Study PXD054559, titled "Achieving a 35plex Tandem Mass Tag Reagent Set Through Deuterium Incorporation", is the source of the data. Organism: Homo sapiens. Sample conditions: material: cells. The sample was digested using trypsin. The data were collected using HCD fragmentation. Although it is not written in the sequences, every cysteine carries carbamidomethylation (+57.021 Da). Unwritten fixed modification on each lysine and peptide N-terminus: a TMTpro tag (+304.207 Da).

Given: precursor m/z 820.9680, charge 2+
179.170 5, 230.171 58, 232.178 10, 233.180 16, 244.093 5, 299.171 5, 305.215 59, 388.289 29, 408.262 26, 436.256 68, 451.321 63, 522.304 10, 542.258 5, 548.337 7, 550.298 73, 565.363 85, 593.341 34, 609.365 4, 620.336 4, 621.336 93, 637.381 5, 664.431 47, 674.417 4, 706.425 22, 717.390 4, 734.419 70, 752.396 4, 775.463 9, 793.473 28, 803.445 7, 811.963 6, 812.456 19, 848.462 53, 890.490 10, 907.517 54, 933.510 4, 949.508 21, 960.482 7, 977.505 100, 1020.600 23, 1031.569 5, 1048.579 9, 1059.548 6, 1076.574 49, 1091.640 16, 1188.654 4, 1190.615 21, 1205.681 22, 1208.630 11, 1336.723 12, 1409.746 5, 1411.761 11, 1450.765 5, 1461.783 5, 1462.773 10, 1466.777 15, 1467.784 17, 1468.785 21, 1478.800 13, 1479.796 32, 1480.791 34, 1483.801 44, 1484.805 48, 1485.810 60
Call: MNALNEVNK
Posterior probability: 99%
Close rivals: -
Elemental formula: C58[13C]14H123N15[15N]4O21S
Intensity explained: 69%
Bond coverage: 8 of 8
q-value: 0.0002
Protein match: Ubiquitin carboxyl-terminal hydrolase 9X (USP9X, Q93008)
Taxon: Homo sapiens
Neutral mass: 1639.921 Da
Order not shown by the fragments: none
Fragment matches: 451.321 y1 | 565.363 y2 | 664.431 y3 | 793.473 y4 | 907.517 y5 | 1020.600 y6 | 1091.640 y7 | 1205.681 y8 | 436.256 b1 | 550.298 b2 | 621.336 b3 | 734.419 b4 | 848.462 b5 | 977.505 b6 | 1076.574 b7 | 1190.615 b8 | 548.337 y2-17 | 775.463 y4-18 | 890.490 y5-17 | 1188.654 y8-17 | 717.390 b4-17 | 960.482 b6-17 | 1059.548 b7-17 | 408.262 a1 | 522.304 a2 | 593.341 a3 | 706.425 a4 | 949.508 a6 | 1048.579 a7 | 811.963 precursor-18^2 | 812.456 precursor-17^2 | 244.093 internal NE | 299.171 internal NAL | 305.215 intact tag